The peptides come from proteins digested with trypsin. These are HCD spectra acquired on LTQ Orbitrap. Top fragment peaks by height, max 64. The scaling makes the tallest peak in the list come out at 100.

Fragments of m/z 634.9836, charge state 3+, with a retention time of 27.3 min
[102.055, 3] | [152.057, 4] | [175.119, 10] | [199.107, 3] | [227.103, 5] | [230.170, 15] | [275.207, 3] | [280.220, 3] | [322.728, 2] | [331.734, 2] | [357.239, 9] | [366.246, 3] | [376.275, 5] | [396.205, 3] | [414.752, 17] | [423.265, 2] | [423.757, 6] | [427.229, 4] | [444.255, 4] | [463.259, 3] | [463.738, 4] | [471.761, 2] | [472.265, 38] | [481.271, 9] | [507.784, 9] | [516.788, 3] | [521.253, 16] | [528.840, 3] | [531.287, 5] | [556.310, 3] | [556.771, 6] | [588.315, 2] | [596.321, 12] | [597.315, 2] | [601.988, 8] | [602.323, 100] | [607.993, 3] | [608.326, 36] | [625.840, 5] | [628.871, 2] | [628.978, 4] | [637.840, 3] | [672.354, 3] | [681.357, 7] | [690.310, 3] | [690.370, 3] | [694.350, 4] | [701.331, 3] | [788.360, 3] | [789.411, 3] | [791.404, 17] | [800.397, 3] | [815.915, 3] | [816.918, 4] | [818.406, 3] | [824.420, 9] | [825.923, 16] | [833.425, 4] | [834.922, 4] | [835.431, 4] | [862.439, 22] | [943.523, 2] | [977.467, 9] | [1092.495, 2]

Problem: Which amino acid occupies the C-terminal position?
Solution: Arginine (R)

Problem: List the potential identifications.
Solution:
  [TMT6plex]-K[TMT6plex]GS[Phospho]DDAPYSPTAR [very high]

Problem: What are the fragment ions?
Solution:
175.12 → y1
199.11 → PT internal
230.17 → cleaved tag
322.73 → b2(2+)
357.24 → b3-98(2+)
396.21 → y7(2+)
414.75 → b4-98(2+)
427.23 → y4-17
444.26 → y4
463.74 → b4(2+)
472.27 → b5-98(2+)
507.78 → b6-98(2+)
521.25 → b5(2+)
531.29 → y5
556.31 → b7-98(2+)
556.77 → b6(2+)
602.32 → parent-98(3+)
628.98 → parent-18(3+)
637.84 → b8-98(2+)
681.36 → b9-98(2+)
694.35 → y6
791.40 → y7
862.44 → y8
943.52 → b5-98
977.47 → y9
1092.50 → y10